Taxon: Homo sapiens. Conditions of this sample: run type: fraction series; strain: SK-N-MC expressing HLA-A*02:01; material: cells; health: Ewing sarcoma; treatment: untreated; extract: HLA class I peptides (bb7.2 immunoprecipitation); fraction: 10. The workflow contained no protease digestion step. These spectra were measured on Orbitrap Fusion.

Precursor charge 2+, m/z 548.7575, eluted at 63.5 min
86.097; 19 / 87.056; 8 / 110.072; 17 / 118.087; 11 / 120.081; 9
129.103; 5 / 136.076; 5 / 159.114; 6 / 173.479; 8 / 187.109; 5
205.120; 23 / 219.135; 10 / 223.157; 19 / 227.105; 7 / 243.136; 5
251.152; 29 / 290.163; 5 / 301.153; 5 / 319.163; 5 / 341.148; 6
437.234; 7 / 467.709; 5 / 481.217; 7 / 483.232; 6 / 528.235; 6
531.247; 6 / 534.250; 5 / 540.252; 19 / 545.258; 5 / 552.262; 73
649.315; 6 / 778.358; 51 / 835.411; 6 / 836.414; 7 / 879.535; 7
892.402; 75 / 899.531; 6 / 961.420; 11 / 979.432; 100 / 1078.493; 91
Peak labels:
118.09,y1 +V
205.12,y2 +S
319.16,y3 +N
545.26,y5 +PE
251.15,b2 +HL
437.23,b3 +W
552.26,b4 +D
649.32,b5 +P
778.36,b6 +E
892.40,b7 +N
979.43,b8 +S
187.11,y2-H2O
301.15,y3-H2O
528.24,y5-NH3
534.25,b4-H2O
961.42,b8-H2O
481.22,b8-H2O++
223.16,a2
540.25,precursor-NH3++
227.11,int(PE)
341.15,int(PEN)
86.10,imm L/I
87.06,imm N
110.07,imm H
Candidate: HLWDPENSV
P(correct): 99%
Elemental formula: C49H69N13O16; Calculated monoisotopic mass: 1095.4985 Da; Error: +1.8 ppm; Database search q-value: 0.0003; From protein: E3 ubiquitin-protein ligase FANCL (FANCL, Q9NW38); Residues: 272-280; Observed mass: 1095.500 Da; Stretches of unproven order: H1-L2